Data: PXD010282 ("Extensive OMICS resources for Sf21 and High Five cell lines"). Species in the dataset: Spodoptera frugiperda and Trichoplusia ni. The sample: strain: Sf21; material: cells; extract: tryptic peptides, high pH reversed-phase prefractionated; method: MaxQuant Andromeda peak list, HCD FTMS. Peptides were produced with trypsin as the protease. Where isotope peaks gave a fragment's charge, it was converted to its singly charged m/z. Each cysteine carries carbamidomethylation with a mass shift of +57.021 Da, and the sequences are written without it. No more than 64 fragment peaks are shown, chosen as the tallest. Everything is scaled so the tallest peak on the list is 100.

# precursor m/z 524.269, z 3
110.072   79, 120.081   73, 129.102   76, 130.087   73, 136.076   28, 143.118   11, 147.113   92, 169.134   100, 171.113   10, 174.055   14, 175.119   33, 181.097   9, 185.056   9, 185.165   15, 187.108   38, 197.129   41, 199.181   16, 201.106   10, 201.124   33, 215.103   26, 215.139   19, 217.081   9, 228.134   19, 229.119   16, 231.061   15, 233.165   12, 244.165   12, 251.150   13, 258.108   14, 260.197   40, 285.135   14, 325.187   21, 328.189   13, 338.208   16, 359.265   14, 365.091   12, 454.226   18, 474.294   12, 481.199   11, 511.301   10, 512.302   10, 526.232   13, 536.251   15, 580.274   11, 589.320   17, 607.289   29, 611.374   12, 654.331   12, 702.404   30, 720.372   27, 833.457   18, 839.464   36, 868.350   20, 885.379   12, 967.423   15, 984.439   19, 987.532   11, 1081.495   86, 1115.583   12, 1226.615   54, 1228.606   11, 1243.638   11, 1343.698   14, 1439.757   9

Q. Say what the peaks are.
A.
147.113,y1+
260.197,y2+
359.265,y3+
474.294,y4+
589.320,y5+
702.404,y6+
839.464,y7+
1115.583,y9+
1243.638,y10+
1439.757,y12+
129.102,y1-H2O+
130.087,y1-NH3+
1226.615,y10-NH3+
201.106,a2+
325.187,PVQ internal
328.189,DVL internal
110.072,Imm-H
120.081,Imm-F

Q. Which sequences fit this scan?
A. MPVQEFHLDDVLK - high, 99%

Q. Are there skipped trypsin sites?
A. It has none.

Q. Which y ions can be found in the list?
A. y1, y2, y3, y4, y5, y6, y7, y9, y10 and y12.